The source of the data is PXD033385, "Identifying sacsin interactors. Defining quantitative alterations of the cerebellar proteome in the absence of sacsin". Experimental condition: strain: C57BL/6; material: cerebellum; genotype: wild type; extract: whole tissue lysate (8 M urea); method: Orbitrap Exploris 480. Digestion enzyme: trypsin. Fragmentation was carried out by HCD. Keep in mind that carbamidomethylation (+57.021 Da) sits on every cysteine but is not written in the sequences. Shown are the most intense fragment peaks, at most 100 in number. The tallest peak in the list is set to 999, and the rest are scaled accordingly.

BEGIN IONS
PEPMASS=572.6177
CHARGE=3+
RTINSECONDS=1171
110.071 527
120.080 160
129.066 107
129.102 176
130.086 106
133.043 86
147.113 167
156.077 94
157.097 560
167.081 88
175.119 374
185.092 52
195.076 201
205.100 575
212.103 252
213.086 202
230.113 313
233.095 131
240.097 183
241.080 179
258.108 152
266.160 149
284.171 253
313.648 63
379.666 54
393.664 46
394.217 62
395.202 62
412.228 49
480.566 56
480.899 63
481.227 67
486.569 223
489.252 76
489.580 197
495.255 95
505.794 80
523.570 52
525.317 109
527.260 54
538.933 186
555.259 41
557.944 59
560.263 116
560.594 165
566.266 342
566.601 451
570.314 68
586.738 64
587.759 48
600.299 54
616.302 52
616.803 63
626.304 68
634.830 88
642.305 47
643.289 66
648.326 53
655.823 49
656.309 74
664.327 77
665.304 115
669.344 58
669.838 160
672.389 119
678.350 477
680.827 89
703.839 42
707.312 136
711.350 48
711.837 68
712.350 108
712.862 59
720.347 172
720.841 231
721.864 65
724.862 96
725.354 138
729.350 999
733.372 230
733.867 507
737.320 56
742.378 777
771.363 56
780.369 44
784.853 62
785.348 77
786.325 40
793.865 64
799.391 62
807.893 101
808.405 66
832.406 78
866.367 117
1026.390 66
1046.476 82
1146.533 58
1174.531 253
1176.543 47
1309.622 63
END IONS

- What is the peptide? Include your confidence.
  TMQSEETRVWHRR (prob. 99%)

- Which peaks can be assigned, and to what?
  110.071 H immonium, 175.119 y1, 205.100 a2, 233.095 b2, 495.255 y11^3, 505.794 y7^2, 538.933 y12^3, 570.314 y8^2, 634.830 y9^2, 669.344 y10-H2O^2, 669.838 y10-NH3^2, 678.350 y10^2, 733.372 y11-H2O^2, 733.867 y11-NH3^2, 742.378 y11^2, 771.363 b12^2, 799.391 y12-NH3^2, 807.893 y12^2